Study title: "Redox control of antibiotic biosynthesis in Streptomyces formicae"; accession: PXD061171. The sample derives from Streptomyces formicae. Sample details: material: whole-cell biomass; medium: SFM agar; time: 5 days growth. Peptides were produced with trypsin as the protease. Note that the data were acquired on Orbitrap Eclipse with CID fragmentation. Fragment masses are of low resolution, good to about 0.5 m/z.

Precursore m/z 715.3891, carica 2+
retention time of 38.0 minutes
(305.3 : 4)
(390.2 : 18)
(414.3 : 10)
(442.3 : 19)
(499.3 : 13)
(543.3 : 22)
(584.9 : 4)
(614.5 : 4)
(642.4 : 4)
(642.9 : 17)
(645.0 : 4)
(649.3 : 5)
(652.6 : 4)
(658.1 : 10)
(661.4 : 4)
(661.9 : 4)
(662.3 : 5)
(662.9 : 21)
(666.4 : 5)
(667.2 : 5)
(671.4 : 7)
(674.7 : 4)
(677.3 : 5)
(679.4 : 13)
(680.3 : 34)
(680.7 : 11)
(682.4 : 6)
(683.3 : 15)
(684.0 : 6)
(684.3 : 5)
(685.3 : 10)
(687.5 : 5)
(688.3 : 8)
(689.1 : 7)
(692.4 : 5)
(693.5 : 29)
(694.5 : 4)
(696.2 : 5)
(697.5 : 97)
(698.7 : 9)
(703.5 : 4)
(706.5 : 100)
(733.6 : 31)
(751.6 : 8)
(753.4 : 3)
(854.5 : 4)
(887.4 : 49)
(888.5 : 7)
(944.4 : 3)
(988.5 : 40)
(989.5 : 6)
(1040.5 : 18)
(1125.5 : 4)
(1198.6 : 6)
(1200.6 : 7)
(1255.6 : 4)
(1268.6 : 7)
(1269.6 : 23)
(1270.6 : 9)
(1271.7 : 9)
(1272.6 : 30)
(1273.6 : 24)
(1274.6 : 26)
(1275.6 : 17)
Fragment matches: 390.2 y4, 677.3 y7 +TGE, 887.4 y9 +PL, 988.5 y10 +T, 442.3 b1 +[TMTpro]-H, 543.3 b2 +T, 753.4 b4 +PL, 854.5 b5 +T, 1040.5 b7 +GE, 1255.6 b10 +AGS, 414.3 a1, 706.5 precursor-18^2+, 888.5 y9 13C, 989.5 y10 13C
Top candidate: [TMTpro]-HTPLTGEAGSR
How sure: 0.99
Chemical formula: C54[13C]7H101N17[15N]2O20; Monoisotopic mass: 1428.7646 Da; Error: -0.7 ppm; Matched intensity: 34%; Bond coverage: 6 of 10; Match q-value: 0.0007; Organism: Streptomyces formicae; Order not shown by the fragments: P3-L4, G6-E7, A8-S10